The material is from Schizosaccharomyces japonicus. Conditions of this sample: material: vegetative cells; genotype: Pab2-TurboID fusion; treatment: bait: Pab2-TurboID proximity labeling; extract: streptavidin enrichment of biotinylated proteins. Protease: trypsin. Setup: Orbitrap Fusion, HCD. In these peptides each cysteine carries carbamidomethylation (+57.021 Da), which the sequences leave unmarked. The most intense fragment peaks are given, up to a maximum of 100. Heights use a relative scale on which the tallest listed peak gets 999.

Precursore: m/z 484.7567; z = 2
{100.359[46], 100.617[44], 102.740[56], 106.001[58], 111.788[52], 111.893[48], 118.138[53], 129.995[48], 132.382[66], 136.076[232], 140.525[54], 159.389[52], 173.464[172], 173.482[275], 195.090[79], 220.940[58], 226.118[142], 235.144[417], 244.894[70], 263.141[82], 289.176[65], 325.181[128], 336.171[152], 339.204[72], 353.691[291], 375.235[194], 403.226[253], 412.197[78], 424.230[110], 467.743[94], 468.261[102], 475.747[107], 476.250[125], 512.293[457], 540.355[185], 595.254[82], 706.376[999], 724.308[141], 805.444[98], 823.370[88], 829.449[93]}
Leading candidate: YVGHHISR
Certainty: 0.99
Runners-up: none found
Mods: none; Matched intensity: 58%; Bond coverage: 5 of 7; Cleavage: one end was not made by the enzyme; Residues the ladder does not order: I6-R8
Interpreted peaks: 136.08 imm(Y), 195.09 internal GH, 235.14 a2, 263.14 b2, 325.18 y5^2, 353.69 y6^2, 375.24 y3, 403.23 y7^2, 475.75 precursor-H2O^2, 476.25 precursor-H2O^2 M+1, 512.29 y4, 706.38 y6, 805.44 y7